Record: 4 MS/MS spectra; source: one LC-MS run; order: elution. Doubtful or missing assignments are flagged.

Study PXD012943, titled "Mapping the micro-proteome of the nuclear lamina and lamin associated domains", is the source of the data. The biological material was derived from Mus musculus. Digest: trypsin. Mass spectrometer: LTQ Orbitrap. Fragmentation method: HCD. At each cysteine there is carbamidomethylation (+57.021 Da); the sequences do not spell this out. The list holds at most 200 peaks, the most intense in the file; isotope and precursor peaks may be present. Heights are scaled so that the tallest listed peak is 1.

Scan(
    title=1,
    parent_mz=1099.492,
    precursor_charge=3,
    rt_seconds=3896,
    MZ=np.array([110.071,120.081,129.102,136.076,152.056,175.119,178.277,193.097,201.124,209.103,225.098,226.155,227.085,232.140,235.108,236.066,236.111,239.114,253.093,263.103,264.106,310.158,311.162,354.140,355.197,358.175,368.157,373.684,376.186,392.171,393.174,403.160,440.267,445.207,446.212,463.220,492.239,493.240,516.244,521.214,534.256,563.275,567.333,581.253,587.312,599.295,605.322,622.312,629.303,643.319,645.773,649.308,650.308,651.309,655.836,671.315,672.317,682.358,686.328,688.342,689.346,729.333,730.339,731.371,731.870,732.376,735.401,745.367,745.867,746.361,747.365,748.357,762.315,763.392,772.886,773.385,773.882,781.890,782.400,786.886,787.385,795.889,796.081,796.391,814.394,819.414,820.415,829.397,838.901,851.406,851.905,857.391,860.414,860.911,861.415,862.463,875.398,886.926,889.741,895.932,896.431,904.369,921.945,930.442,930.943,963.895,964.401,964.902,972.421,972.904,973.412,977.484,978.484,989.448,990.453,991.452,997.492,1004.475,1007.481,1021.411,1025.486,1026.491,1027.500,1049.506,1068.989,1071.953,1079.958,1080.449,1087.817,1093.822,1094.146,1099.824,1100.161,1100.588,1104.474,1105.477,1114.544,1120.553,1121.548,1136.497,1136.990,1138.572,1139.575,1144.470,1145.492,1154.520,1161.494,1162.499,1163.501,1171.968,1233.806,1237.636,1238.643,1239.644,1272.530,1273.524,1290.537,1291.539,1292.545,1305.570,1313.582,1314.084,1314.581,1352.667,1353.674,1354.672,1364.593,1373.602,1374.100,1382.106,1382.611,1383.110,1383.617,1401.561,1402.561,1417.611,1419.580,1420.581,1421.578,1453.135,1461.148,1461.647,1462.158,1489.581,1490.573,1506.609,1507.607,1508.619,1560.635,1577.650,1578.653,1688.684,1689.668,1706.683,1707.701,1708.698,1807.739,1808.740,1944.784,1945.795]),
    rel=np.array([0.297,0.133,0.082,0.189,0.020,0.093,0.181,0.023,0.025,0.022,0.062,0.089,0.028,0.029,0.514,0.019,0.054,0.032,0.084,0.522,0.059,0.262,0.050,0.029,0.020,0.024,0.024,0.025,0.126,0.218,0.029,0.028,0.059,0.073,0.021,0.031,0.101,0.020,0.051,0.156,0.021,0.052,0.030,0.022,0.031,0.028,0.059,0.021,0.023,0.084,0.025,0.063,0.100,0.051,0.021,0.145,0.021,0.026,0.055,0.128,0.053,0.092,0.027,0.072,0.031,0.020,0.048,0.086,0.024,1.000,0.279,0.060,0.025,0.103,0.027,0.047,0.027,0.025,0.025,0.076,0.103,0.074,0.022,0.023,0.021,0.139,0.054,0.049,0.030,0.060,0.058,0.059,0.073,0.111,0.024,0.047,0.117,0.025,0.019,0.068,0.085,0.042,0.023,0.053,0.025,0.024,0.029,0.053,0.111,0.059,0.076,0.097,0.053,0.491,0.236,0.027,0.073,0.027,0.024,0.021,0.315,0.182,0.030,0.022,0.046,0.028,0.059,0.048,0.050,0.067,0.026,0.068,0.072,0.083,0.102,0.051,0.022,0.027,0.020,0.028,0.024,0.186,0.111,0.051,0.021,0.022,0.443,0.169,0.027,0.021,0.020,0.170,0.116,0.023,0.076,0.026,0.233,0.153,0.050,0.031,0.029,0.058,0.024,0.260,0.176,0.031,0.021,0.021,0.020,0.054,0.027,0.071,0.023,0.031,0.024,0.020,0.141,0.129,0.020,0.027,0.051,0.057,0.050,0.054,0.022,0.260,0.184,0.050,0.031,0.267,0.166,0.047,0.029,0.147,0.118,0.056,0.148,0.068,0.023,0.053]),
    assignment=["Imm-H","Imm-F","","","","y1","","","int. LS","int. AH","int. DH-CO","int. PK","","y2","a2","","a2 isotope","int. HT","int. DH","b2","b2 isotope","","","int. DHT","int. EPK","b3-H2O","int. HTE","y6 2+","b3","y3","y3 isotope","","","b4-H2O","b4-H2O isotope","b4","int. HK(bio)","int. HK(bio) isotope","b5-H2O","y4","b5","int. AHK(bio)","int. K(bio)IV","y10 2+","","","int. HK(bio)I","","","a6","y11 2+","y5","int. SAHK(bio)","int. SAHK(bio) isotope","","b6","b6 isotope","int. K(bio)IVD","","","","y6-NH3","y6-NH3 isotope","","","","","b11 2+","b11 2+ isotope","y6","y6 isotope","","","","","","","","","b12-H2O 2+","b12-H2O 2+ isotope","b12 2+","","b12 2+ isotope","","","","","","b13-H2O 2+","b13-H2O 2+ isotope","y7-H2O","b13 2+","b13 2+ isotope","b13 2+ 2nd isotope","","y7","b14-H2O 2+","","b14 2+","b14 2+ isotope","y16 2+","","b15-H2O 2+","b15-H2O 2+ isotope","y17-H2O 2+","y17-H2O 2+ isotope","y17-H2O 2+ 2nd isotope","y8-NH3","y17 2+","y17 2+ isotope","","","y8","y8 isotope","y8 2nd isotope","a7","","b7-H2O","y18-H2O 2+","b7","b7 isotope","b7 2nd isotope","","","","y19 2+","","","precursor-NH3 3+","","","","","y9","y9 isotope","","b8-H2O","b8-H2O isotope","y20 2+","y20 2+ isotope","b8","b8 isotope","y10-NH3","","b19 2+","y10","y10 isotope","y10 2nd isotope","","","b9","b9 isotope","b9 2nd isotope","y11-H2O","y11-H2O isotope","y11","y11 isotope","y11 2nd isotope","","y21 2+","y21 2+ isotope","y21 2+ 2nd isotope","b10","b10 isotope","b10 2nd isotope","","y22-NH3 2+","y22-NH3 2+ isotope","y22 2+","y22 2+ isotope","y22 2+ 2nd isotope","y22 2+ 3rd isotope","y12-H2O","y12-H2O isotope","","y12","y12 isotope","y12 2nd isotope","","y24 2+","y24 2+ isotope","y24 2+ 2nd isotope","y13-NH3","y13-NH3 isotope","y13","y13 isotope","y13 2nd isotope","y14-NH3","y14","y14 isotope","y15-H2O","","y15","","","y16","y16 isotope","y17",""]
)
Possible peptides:
- DFLSAHK(bio)IVDHTEASEEGDNEPKECGR (confidence 0.90)
Calculated monoisotopic mass: 3295.4510 Da
Organism: Mus musculus
Order not shown by the fragments: D1-F2

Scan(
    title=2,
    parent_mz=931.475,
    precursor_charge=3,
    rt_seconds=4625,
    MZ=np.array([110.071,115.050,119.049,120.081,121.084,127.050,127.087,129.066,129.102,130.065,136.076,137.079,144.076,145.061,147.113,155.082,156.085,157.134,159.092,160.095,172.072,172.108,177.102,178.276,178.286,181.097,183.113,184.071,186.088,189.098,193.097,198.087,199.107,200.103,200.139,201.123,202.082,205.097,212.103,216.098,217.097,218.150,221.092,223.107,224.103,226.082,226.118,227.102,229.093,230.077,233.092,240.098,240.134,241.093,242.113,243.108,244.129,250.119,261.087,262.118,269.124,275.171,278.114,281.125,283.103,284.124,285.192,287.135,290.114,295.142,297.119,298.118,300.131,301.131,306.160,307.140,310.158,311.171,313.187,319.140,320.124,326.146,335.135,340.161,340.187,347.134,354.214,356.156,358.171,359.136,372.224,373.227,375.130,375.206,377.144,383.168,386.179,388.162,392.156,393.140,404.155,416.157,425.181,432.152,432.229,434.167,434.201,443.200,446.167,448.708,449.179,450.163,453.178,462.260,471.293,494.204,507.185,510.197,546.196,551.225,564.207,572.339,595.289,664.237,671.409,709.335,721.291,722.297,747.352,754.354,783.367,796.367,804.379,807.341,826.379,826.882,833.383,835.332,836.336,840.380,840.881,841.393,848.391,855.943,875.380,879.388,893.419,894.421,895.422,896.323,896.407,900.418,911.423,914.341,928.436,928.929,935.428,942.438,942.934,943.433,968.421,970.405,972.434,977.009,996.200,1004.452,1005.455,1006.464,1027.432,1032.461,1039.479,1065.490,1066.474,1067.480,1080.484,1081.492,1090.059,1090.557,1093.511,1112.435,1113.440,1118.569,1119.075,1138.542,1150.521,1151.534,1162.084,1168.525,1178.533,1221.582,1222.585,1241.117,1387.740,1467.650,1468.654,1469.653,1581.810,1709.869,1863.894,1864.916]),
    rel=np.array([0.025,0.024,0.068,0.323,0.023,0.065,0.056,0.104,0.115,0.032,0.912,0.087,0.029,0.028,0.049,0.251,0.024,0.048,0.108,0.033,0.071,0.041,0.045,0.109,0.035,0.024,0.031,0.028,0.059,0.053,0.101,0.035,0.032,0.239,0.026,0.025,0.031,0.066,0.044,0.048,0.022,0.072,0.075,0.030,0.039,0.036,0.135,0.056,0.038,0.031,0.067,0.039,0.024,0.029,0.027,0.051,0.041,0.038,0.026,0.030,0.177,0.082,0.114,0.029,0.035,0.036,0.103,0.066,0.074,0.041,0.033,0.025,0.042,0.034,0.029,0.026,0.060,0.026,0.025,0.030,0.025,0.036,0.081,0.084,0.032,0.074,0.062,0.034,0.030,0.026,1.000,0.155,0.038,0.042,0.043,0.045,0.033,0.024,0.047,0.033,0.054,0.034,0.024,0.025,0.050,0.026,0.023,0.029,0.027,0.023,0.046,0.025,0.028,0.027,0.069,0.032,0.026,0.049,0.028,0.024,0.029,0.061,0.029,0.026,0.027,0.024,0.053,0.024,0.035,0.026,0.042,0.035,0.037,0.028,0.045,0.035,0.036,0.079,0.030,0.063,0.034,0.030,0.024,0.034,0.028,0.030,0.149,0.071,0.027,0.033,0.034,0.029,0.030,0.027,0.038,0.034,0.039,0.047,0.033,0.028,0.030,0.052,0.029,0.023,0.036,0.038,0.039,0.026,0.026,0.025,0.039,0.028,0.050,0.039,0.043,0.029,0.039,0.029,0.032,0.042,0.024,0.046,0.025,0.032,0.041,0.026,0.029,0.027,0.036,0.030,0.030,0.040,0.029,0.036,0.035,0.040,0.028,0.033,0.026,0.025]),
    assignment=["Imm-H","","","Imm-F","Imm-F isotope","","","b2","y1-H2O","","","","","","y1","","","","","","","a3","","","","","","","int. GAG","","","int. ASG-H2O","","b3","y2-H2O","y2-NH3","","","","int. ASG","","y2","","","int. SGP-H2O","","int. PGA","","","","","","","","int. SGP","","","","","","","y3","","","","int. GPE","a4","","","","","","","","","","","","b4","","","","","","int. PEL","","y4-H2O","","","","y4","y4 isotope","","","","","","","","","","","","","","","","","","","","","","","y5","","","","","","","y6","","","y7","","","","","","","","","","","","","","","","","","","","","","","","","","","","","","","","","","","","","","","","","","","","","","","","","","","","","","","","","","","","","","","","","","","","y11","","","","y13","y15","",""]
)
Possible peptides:
- AGAISASGPELEGAGHSK(bio)FQVTVPGAK (confidence 0.35)

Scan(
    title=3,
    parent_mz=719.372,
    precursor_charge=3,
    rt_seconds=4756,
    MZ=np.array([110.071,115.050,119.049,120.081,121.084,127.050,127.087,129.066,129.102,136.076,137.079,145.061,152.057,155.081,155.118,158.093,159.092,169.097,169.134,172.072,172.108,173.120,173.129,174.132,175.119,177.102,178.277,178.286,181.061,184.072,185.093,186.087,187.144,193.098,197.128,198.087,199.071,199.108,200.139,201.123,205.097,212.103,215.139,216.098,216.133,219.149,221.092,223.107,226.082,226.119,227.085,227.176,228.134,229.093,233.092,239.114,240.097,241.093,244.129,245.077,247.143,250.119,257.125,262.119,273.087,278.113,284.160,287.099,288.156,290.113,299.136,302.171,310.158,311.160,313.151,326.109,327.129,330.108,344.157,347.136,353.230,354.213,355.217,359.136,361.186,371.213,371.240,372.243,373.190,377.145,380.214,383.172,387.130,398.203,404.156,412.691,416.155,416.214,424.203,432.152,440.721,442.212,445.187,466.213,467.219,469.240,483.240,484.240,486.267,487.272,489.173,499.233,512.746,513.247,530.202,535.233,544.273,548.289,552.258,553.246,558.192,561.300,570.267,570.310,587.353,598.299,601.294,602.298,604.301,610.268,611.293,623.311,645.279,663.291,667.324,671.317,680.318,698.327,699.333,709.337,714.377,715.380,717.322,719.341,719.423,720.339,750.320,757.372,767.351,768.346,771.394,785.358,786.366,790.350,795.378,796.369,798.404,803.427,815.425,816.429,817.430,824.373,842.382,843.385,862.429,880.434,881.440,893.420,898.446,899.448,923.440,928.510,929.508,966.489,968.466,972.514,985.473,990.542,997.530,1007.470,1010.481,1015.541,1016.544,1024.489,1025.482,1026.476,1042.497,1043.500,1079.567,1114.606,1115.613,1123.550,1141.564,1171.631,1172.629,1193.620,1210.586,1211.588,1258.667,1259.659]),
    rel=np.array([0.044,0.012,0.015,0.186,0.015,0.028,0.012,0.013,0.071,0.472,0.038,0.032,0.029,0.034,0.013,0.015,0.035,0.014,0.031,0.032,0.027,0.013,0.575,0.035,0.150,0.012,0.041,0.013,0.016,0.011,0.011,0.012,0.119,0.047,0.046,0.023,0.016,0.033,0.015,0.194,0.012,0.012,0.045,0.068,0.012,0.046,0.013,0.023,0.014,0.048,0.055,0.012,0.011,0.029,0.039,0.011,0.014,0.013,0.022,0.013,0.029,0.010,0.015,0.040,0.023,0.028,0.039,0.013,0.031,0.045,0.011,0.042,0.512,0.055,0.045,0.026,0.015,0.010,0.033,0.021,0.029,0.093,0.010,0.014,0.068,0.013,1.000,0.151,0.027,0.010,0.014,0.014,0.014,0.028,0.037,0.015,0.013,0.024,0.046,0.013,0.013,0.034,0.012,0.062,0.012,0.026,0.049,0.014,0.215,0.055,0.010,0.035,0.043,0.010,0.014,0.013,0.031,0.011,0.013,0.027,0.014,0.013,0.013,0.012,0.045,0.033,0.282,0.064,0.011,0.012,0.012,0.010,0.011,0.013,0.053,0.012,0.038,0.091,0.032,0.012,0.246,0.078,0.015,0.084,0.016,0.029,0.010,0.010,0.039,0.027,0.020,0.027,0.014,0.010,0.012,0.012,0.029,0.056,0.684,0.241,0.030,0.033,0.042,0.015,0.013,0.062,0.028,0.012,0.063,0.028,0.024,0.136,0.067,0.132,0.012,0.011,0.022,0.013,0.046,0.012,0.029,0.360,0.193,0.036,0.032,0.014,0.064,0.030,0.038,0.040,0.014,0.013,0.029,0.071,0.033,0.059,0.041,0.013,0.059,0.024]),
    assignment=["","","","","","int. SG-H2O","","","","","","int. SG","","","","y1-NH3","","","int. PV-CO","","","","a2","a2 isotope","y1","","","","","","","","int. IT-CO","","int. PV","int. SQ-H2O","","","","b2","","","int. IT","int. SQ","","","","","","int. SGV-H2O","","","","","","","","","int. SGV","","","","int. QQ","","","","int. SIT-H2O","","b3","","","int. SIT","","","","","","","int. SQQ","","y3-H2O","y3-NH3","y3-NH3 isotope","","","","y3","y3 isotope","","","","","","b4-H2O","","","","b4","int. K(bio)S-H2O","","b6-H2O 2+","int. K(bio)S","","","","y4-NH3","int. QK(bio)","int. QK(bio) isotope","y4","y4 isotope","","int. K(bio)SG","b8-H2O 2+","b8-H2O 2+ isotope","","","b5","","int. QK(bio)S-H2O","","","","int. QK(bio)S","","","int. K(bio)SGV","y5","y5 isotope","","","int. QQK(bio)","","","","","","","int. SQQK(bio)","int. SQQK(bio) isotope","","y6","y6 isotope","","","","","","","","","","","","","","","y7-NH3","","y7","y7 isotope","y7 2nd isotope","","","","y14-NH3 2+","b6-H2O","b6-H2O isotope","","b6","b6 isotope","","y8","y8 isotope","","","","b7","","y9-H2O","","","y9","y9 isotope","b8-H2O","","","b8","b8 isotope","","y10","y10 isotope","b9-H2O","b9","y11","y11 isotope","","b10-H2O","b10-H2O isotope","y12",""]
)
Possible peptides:
- SISQQK(bio)SGVSITIDDPVR (confidence 0.90)
Calculated monoisotopic mass: 2155.0943 Da
Organism: Mus musculus
Order not shown by the fragments: S1-I2, P16-V17

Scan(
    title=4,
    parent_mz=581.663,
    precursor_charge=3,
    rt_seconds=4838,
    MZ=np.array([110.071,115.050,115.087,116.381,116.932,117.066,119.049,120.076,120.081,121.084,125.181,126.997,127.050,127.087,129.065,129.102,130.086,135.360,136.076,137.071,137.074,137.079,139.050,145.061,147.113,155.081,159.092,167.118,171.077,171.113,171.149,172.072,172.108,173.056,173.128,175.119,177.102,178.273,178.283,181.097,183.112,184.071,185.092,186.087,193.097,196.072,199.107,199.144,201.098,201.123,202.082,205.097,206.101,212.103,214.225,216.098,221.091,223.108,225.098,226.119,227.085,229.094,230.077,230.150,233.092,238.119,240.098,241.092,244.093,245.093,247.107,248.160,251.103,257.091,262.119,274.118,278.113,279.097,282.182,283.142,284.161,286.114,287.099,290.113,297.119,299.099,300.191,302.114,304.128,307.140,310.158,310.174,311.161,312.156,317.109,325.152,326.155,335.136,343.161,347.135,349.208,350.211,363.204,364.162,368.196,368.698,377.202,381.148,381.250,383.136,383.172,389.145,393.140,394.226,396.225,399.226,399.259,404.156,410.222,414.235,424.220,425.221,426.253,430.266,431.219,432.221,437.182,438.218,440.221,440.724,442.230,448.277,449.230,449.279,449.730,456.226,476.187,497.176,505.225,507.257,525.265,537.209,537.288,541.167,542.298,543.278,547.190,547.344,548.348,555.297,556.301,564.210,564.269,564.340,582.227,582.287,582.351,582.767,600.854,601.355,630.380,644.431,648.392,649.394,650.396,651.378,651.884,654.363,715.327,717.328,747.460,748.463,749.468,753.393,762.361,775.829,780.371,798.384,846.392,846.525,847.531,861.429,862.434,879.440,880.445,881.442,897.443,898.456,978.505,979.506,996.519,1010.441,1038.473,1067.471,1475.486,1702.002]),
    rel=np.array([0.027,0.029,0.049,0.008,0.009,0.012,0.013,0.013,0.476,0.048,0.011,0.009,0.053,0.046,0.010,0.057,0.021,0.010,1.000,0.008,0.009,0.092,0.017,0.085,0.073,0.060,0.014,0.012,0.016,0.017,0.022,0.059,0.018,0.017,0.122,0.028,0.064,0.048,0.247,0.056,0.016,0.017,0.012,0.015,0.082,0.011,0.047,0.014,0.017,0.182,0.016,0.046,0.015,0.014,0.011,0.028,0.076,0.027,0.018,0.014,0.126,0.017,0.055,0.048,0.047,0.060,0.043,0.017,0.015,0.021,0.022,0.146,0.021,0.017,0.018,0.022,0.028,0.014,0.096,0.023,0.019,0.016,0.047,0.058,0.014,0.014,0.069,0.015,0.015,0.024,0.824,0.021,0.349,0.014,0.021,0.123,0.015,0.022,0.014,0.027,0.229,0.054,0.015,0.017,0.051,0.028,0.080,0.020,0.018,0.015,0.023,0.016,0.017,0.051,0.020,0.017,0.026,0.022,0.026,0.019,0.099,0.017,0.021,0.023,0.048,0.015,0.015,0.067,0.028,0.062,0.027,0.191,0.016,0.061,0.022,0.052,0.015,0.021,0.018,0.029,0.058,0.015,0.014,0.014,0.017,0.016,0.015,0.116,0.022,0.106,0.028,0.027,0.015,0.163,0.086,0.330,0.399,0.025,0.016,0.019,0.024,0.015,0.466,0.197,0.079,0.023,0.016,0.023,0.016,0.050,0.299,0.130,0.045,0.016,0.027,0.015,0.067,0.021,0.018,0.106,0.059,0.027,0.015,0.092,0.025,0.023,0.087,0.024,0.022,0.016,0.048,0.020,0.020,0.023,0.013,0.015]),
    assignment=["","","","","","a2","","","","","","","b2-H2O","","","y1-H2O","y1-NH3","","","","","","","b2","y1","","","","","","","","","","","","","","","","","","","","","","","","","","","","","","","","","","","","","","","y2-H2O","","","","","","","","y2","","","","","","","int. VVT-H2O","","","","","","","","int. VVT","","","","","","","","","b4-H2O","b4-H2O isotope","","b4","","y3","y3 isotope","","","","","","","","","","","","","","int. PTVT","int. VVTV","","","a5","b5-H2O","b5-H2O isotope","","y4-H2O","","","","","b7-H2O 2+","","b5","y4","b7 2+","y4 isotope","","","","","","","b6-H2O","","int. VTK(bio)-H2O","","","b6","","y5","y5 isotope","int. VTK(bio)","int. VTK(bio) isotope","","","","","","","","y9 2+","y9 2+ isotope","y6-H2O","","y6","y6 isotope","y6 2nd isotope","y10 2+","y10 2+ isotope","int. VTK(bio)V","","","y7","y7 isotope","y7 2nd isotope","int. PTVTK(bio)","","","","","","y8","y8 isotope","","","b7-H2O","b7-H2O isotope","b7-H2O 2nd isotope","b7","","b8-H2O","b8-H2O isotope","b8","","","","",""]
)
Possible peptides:
- SGPTVTK(bio)VVTVVTTK (confidence 0.90)
Calculated monoisotopic mass: 1741.9648 Da
Organism: Mus musculus
Order not shown by the fragments: S1-G2, P3-T4